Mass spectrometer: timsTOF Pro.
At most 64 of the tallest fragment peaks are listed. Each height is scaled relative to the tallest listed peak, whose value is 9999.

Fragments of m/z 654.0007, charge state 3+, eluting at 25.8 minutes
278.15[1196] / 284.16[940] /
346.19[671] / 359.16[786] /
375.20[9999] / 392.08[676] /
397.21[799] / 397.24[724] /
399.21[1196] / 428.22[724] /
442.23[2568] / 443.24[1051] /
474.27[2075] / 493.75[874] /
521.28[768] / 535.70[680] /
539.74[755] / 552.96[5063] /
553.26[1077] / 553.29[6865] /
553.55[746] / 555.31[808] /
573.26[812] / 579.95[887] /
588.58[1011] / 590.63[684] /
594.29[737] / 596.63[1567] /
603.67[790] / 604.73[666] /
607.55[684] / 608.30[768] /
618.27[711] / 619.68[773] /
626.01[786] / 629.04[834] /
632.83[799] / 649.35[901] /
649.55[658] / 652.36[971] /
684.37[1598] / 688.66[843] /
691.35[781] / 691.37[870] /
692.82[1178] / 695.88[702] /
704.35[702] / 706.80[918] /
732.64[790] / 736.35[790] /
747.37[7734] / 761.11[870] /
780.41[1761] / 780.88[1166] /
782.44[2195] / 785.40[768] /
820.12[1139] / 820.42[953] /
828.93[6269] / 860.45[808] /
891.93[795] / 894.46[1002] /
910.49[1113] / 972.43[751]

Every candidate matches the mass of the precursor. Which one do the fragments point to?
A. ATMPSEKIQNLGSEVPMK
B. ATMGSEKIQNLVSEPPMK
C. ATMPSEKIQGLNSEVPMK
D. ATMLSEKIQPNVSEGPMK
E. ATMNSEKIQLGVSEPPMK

Answer: A, ATMPSEKIQNLGSEVPMK. Matches (b and y ions) = 9 for A, 4 for B, 7 for C, 5 for D and 4 for E.

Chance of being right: 99%
Ion assignments: {"y2+": 278.15, "y3+": 375.20, "y4+": 474.27, "y7+": 747.37, "y8+": 860.45, "y14++": 780.41, "y15++": 828.93, "y15+++": 552.96, "y16++": 894.46, "b9++": 493.75, "y15-NH3++": 820.42, "internal PSEK": 442.23, "y15+++ 13C": 553.29}